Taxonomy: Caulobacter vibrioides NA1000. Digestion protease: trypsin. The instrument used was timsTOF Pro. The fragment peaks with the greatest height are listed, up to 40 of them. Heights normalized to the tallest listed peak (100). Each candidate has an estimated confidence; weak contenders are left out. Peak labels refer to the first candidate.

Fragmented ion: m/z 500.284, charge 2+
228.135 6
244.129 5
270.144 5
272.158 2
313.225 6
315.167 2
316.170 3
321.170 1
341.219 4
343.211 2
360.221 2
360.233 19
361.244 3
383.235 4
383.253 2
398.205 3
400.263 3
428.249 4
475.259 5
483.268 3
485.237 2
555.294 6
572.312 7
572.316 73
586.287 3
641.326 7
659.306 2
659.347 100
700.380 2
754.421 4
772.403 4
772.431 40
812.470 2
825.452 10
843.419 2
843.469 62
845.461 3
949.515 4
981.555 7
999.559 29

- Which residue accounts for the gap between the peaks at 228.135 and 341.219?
  The observed gap, 113.084, agrees with the residue mass of leucine or isoleucine (L/I), 113.084.

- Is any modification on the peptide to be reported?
  None to report.

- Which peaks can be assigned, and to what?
  360.233 y3+ | 475.259 y4+ | 572.316 y5+ | 659.347 y6+ | 772.431 y7+ | 843.469 y8+ | 228.135 b3+ | 341.219 b4+ | 428.249 b5+ | 825.452 b9+ | 343.211 y3-NH3+ | 555.294 y5-NH3+ | 321.170 y6-H2O++ | 754.421 y7-H2O+ | 313.225 a4+ | 999.559 p+ | 272.158 ALS internal | 398.205 PDGK internal

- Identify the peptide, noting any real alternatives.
  GVALSPDGKR (99%)

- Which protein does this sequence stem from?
  Xaa-pro dipeptidyl-peptidase (CCNA_02237, A0A0H3CBJ5), residues 42 to 51.

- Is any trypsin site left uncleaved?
  Missed after K9; count 1.